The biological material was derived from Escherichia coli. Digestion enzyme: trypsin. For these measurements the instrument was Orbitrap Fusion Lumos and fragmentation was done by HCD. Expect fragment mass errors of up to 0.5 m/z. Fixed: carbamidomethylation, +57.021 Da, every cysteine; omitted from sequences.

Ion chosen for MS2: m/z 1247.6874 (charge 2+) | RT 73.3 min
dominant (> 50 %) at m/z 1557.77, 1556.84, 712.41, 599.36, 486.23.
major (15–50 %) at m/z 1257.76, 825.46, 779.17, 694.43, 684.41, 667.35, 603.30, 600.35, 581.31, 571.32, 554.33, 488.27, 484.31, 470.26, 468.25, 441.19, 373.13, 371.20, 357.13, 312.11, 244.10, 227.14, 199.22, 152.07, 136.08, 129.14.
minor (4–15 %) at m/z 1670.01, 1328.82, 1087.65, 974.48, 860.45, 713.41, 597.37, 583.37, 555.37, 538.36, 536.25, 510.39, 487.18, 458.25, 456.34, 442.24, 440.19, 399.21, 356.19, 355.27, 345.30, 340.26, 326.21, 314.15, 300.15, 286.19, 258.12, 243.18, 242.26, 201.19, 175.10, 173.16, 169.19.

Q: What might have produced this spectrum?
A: IIDGAELLIPMAGLINKEDELAR (99%)

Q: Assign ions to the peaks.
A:
* 175.10 = y(1)+
* 488.27 = y(4)+
* 603.30 = y(5)+
* 860.45 = y(7)+
* 974.48 = y(8)+
* 1087.65 = y(9)+
* 1257.76 = y(11)+
* 1328.82 = y(12)+
* 1556.84 = y(14)+
* 779.17 = y(14)++
* 1670.01 = y(15)+
* 227.14 = b(2)+
* 399.21 = b(4)+
* 470.26 = b(5)+
* 599.36 = b(6)+
* 712.41 = b(7)+
* 825.46 = b(8)+
* 581.31 = b(6)-H2O+
* 694.43 = b(7)-H2O+
* 199.22 = a(2)+
* 314.15 = a(3)+
* 371.20 = a(4)+
* 571.32 = a(6)+
* 684.41 = a(7)+
* 600.35 = b(6)+ isotope
* 713.41 = b(7)+ isotope
* 1557.77 = y(14)+ isotope

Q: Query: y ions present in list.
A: y1, y4, y5, y7, y8, y9, y11, y12, y14 and y15.

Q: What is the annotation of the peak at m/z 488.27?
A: m/z 488.27 is labelled y(4)+, which refers to the last 4 residues (ELAR), charge 1+.

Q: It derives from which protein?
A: Valine--tRNA ligase (valS, Q8XCB3), residues 869 to 891.

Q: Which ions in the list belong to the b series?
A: b2, b4, b5, b6, b7 and b8.